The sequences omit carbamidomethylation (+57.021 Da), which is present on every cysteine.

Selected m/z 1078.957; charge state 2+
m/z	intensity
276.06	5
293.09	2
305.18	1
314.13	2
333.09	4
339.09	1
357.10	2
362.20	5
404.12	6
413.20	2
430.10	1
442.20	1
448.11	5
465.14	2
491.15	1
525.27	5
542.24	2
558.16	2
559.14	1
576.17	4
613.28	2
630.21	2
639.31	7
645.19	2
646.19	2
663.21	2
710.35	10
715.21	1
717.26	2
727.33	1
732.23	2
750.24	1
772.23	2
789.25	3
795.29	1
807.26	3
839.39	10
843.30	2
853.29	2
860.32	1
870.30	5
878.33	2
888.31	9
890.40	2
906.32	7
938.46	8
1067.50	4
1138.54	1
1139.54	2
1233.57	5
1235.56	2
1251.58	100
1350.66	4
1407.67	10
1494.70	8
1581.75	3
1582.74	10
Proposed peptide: GDCDQSSGVP(+15.99)AEVEANYGSAK
Estimated confidence: strong
Other possibilities: none found
PTMs: oxidation on P10 | Calculated monoisotopic mass: 2155.8964 Da | Matched intensity: 85% | Backbone bonds with an ion: 16 of 20 | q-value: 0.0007 | Source protein: Glucanase (SMACR_09483, A0A8S8ZAB7) | Protein positions: 419-439 | Measured neutral mass: 2155.899 Da
Peaks accounted for:
305.18 → y3
362.20 → y4
525.27 → y5
639.31 → y6
710.35 → y7
839.39 → y8
938.46 → y9
1067.50 → y10
1138.54 → y11
1251.58 → y12
1350.66 → y13
1407.67 → y14
1494.70 → y15
1581.75 → y16
333.09 → b3
448.11 → b4
576.17 → b5
663.21 → b6
750.24 → b7
807.26 → b8
906.32 → b9
1233.57 → y12-H2O
430.10 → b4-H2O
558.16 → b5-H2O
559.14 → b5-NH3
645.19 → b6-H2O
732.23 → b7-H2O
789.25 → b8-H2O
888.31 → b9-H2O
878.33 → a9
276.06 → DC internal
314.13 → P(+15.99)AE internal
404.12 → CDQ internal
413.20 → VP(+15.99)AE internal
491.15 → CDQS internal
542.24 → P(+15.99)AEVE internal
613.28 → P(+15.99)AEVEA internal

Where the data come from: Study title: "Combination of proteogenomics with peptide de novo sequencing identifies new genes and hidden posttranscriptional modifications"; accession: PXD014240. The sample derives from Sordaria macrospora. Sample details: strain: R19027 (wild type); genotype: wild type; genome: PRJNA391581; material: mycelium; time: 7 days; medium: BMM liquid medium; method: trypsin digestion, pH 8. Protease for the digest: trypsin.